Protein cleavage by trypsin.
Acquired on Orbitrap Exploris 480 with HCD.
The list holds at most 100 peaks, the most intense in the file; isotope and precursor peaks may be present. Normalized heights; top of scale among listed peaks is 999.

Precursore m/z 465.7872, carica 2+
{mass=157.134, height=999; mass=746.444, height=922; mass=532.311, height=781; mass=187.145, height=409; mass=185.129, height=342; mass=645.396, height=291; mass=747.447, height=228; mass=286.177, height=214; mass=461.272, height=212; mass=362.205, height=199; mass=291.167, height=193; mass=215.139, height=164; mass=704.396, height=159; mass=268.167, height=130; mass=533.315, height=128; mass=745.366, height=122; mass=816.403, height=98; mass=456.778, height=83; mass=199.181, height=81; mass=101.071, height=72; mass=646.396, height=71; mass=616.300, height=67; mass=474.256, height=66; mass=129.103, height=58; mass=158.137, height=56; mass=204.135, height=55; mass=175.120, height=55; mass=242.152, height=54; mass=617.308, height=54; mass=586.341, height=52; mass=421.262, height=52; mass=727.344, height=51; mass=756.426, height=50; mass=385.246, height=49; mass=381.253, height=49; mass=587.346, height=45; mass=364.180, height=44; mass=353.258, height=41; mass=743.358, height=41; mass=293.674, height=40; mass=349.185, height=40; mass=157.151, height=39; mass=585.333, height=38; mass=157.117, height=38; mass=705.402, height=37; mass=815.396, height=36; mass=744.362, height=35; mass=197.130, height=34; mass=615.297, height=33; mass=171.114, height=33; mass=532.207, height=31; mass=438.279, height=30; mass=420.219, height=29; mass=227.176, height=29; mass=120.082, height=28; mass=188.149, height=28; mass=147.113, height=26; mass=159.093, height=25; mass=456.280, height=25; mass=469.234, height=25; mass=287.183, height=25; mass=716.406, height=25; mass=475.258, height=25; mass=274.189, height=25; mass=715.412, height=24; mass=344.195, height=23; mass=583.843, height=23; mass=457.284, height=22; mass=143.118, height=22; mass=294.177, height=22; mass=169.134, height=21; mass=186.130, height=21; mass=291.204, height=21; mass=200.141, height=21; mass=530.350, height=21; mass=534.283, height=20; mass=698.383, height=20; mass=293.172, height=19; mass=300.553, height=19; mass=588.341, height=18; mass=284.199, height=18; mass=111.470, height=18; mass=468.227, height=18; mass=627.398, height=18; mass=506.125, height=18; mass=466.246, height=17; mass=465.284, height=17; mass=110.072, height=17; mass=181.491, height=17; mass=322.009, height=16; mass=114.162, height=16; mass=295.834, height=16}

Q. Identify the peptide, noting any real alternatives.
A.
1. AITIAVASGK 0.99

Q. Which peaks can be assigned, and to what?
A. y1-H2O = 129.10, internal AV-CO = 143.12, y1 = 147.11, a2 = 157.13, a2 iso1 = 158.14, internal AV = 171.11, b2 = 185.13, b2 iso1 = 186.13, internal IT-CO = 187.15, internal IT-CO iso1 = 188.15, internal IT-H2O = 197.13, y2 = 204.14, internal IT = 215.14, internal AVA = 242.15, b3-H2O = 268.17, internal IAV = 284.20, b3 = 286.18, b3 iso1 = 287.18, y3 = 291.17, y4-H2O = 344.20, y4 = 362.21, b4-H2O = 381.25, internal TIAV = 385.25, y9-H2O^2 = 421.26, precursor-H2O^2 = 456.78, y5 = 461.27, y6 = 532.31, y6 iso1 = 533.32, y7 = 645.40, y7 iso1 = 646.40, y8 = 746.44, y8 iso1 = 747.45

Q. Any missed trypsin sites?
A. None were missed.

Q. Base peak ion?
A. Peak m/z 157.134 -> a2: the first 2 residues (AI), charge 1+, minus CO.

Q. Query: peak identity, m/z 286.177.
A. m/z 286.177, ion b3, the first 3 residues (AIT), charge 1+.